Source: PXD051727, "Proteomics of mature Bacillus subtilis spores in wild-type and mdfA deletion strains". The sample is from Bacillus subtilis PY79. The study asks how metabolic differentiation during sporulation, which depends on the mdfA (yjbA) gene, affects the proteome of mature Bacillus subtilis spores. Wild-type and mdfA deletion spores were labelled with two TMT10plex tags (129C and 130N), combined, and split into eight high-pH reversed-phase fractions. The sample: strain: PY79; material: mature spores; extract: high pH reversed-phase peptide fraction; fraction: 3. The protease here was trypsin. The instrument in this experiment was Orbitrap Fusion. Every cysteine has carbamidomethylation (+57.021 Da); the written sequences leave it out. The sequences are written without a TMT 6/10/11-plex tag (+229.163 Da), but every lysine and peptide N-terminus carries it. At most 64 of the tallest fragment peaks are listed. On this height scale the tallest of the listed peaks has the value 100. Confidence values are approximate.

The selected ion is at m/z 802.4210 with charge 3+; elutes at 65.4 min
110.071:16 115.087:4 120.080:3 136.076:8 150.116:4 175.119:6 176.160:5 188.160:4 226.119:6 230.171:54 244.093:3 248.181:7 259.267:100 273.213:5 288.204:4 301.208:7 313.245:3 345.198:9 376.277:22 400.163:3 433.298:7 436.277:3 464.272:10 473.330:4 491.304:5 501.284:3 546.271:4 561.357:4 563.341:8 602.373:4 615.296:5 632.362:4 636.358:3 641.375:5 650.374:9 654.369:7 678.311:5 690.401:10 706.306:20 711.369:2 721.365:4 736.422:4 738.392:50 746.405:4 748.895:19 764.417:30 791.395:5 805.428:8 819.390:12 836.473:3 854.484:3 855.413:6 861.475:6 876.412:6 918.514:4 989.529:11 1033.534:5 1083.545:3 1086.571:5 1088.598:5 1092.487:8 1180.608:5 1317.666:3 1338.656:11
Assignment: AYVSNPQVHFDLN[Deamidated]EQGK
Estimated probability: 0.99
Modified residues: deamidation on N13 | Cleavages seen: 16 of 16 | From protein: 33 kDa chaperonin (hslO, P37565) | Position in protein: 87-103 | Protein's organism: Bacillus subtilis | Measured neutral mass: 2404.241 Da | Residues whose order the peaks leave open: none
Annotation: immonium H 110.07 | immonium F 120.08 | immonium Y 136.08 | intact tag 230.17 | a1 273.21 | b1 301.21 | y1 376.28 | internal HFD 400.16 | y2 433.30 | a2 436.28 | b2 464.27 | y3 561.36 | b3 563.34 | b4-H2O 632.36 | b4 650.37 | y4 690.40 | a5 736.42 | b5-H2O 746.41 | b5 764.42 | y5 805.43 | b6 861.48 | y6 918.51 | b7 989.53 | y7 1033.53 | b8 1088.60 | y8 1180.61 | y9 1317.67